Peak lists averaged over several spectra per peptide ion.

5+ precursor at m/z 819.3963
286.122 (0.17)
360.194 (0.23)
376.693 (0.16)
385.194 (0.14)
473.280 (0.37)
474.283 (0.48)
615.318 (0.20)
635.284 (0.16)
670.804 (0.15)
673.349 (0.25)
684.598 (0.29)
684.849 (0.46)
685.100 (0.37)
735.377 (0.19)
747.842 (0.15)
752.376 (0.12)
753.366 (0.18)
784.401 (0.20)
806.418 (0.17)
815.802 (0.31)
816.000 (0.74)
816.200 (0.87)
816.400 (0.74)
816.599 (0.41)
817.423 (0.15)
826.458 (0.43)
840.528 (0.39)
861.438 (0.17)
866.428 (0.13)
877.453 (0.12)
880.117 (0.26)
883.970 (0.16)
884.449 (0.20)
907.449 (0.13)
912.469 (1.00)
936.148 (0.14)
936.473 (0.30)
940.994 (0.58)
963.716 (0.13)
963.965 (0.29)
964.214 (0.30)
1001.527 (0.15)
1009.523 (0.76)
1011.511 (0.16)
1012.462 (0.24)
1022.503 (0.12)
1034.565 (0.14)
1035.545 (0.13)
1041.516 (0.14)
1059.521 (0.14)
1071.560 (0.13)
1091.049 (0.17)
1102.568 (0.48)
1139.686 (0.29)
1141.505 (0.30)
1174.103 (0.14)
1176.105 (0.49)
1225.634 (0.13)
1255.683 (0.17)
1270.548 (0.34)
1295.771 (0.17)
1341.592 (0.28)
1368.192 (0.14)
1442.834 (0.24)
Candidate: QLDLYHMQEEAPGMVFWHNDGWTIFRELEVFVR
Confidence: good, 90%
Monoisotopic mass: 4091.9451 Da
Share of listed intensity explained: 63%
Order taken from the database: Q1-E10, G13-M14, G21-R33
Labelled peaks:
internal PGM 286.12
b6-H2O++ 376.69
internal PGMV 385.19
b5-H2O 615.32
b10-H2O++ 635.28
b11-H2O++ 670.80
y16+++ 673.35
y17+++ 735.38
b13-H2O++ 747.84
b6-H2O 752.38
b6-NH3 753.37
y18+++ 784.40
precursor-H2O^5 815.80
precursor-NH3^5 816.00
precursor-NH3^5 isotope 816.20
precursor-NH3^5 2nd isotope 816.40
precursor-NH3^5 3rd isotope 816.60
y19+++ 817.42
y13++ 826.46
y21+++ 880.12
y14++ 883.97
y22+++ 912.47
y23+++ 936.15
y23+++ isotope 936.47
y15++ 940.99
y16++ 1009.52
b8-NH3 1012.46
y17++ 1102.57
b9-NH3 1141.51
y18++ 1176.11
y19++ 1225.63
b10-NH3 1270.55
b11-NH3 1341.59
y22++ 1368.19

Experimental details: The material is from Escherichia coli. The experiment used HCD for fragmentation.